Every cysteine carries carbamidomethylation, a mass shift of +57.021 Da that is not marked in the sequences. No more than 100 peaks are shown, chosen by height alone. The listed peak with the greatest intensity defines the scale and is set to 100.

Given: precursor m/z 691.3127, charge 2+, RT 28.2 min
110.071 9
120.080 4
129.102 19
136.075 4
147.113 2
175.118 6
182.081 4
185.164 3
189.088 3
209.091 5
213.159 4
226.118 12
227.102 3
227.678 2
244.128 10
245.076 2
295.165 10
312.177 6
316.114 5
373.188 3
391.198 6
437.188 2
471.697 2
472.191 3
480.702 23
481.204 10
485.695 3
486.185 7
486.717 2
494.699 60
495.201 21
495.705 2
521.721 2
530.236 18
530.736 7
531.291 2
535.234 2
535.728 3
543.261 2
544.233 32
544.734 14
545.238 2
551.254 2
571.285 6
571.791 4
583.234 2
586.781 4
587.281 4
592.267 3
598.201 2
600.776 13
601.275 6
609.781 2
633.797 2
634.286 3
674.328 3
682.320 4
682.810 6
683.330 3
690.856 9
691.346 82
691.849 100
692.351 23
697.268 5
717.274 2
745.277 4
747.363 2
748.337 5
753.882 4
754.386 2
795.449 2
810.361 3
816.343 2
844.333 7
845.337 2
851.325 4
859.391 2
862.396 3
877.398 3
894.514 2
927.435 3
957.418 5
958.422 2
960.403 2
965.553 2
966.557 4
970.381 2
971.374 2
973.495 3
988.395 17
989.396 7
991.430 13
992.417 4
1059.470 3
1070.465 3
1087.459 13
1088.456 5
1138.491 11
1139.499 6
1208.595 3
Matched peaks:
  110.071 imm. H
  120.080 imm. F
  136.075 imm. Y
  182.081 y1
  185.164 VL-CO internal
  213.159 VL internal
  226.118 b2-H2O
  227.102 b2-NH3
  244.128 b2
  295.165 y2
  373.188 b3-H2O
  391.198 b3
  485.695 b8-H2O++
  486.185 b8-NH3++
  494.699 b8++
  495.201 b8++ isotope
  495.705 b8++ 2nd isotope
  531.291 y4
  535.234 b9-H2O++
  535.728 b9-NH3++
  544.233 b9++
  544.734 b9++ isotope
  545.238 b9++ 2nd isotope
  592.267 b10-NH3++
  600.776 b10++
  601.275 b10++ isotope
  633.797 y10++
  634.286 b5
  682.320 p-H2O++
  682.810 p-NH3++
  748.337 y6
  851.325 b7
  877.398 y7
  960.403 a8
  970.381 b8-H2O
  988.395 b8
  989.396 b8 isotope
  991.430 y8
  1059.470 a9
  1087.459 b9
  1088.456 b9 isotope
  1138.491 y9
  1139.499 y9 isotope
Peptide call: DKFNECGHVLY, 99%
Mods: only the fixed ones
Theoretical neutral mass: 1380.6132 Da
Precursor error: -1.7 ppm
Intensity explained: 44%
Bonds covered: 9 of 10
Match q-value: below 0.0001
Observed mass: 1380.611 Da
Termini: one end was not made by the enzyme
Residues the ladder does not order: C6-G7

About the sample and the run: Organism: Homo sapiens. Recorded for this sample: material: colon biopsy tissue; clinical group: severe ulcerative colitis; treatment: none (no infliximab history). Proteins were proteolysed with trypsin. Instrument: Orbitrap Exploris 480, HCD.